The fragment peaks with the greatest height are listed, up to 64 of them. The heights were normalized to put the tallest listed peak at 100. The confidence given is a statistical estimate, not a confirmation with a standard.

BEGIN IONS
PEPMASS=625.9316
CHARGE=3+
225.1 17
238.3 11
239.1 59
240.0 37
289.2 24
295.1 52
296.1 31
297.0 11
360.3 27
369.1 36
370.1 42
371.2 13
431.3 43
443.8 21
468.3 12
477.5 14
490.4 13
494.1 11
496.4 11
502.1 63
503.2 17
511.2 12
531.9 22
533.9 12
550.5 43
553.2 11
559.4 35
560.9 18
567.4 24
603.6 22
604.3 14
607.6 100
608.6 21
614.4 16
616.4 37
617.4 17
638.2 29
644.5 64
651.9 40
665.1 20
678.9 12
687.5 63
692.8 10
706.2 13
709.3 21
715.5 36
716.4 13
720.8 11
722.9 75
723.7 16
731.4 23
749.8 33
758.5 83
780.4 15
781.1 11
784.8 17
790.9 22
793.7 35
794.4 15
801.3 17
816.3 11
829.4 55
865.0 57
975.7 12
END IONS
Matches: {"GDGSPQDM[Oxidation]FS[Phospho]PLTQATK": "very low", "GDGS[Phospho]PQDM[Oxidation]FSPLTQATK": "very low"}
Too few site-determining ions to place the modification firmly.
Annotated peaks under the best match:
  758.5 y7
  780.4 y13²⁺
  665.1 b12²⁺
  715.5 b13²⁺
  816.3 b16-H3PO4²⁺
  559.4 b11-H3PO4²⁺ or b10²⁺

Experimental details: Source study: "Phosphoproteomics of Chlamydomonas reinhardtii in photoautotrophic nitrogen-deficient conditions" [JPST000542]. The sample: organism: Chlamydomonas reinhardtii; material: cells; medium: photoautotrophic, nitrogen-deficient, air with 5% CO2. Enzyme: trypsin. The instrument used was LTQ Orbitrap. The fragment scans are low resolution (about ±0.5 m/z).